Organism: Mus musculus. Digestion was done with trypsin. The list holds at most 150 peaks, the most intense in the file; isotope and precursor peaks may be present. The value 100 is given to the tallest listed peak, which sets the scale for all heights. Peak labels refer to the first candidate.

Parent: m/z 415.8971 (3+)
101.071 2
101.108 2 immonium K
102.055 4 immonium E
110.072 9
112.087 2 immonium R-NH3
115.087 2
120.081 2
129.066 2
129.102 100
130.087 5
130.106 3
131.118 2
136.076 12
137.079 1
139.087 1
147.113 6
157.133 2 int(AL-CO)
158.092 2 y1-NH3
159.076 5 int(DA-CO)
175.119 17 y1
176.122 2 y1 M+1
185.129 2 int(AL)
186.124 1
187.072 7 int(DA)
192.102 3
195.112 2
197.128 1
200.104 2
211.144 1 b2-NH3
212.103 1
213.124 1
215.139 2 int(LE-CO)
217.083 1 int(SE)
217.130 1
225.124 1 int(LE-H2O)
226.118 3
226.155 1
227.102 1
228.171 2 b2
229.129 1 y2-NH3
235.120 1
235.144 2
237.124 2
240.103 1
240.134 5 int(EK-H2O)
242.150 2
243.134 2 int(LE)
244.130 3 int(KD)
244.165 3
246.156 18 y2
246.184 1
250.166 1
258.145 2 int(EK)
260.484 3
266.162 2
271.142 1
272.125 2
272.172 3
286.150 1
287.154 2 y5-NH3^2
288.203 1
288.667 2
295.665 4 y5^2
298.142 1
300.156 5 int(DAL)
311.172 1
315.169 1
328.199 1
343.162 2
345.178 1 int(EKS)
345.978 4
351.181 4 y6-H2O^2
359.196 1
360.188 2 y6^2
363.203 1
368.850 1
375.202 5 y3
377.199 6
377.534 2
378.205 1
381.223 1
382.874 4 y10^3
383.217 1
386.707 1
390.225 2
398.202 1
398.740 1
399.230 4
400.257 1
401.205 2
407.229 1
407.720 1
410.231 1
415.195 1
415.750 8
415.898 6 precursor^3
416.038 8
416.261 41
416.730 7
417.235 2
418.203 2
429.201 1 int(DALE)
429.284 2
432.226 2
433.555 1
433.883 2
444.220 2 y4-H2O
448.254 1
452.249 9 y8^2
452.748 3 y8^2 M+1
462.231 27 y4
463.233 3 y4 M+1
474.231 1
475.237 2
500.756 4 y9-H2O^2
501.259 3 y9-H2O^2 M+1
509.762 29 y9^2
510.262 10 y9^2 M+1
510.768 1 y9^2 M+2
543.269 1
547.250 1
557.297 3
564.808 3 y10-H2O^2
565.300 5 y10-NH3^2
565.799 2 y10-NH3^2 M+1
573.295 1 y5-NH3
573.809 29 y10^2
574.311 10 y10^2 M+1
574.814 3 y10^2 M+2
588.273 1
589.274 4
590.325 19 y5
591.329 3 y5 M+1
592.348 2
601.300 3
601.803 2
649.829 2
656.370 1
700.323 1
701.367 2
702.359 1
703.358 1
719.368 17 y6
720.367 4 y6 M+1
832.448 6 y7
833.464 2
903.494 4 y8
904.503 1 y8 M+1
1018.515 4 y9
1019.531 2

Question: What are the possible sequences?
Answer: VKDALEKSEAR
Match probability: 99%
Other possibilities: -